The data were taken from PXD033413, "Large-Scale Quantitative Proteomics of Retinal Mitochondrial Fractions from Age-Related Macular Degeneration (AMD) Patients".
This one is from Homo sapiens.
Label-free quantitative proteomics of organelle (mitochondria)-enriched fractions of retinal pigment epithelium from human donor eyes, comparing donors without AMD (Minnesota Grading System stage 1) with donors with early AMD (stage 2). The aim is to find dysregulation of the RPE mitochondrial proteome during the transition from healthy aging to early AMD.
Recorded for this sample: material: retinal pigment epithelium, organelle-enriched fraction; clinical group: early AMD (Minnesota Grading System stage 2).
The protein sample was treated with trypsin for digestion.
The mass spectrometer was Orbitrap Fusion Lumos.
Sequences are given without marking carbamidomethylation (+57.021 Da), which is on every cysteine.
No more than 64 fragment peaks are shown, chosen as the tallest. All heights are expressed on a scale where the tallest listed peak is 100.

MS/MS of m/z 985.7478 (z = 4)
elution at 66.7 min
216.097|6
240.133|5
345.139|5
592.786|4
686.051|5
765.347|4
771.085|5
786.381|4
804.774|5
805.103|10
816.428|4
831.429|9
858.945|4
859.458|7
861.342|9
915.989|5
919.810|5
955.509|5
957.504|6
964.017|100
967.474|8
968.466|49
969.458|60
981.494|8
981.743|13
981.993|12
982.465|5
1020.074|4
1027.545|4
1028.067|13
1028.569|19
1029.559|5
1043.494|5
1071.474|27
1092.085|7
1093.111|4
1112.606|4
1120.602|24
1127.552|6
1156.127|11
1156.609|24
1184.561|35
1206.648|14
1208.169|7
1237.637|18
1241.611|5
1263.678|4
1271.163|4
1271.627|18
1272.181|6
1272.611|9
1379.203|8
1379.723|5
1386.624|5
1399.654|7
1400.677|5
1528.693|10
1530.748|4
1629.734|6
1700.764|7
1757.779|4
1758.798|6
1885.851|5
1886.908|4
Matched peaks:
y12: 1237.637
y16^2: 858.945
y18^2: 964.017
y19^2: 1028.067
y20^2: 1092.085
y21^2: 1120.602
y22^2: 1156.127
y22^3: 771.085
y23^2: 1206.648
y23^3: 804.774
y24^2: 1271.163
b7: 861.342
b9: 1071.474
b10: 1184.561
b10^2: 592.786
b12: 1399.654
b13: 1528.693
b14: 1629.734
b15: 1700.764
b16: 1757.779
b17: 1885.851
y18-NH3^2: 955.509
precursor-NH3^4: 981.494
int(SQ): 216.097
int(SQE): 345.139
y23^3 M+1: 805.103
precursor-NH3^4 M+1: 981.743
precursor-NH3^4 M+2: 981.993
y19^2 M+1: 1028.569
Call: [Acetyl]-MEEGERSPLLSQETAGQKPLSVHRPPTSGCLGPVPR
Assignment confidence: fairly high, 90%
Modified residues: acetylation on the N-terminus
Chemical formula: C167H275N51O55S2
Protein's organism: Homo sapiens
Observed mass: 3938.962 Da
Order not shown by the fragments: M1-S7, P8-L9, S11-Q12, P19-L20, S21-R24, P25-R36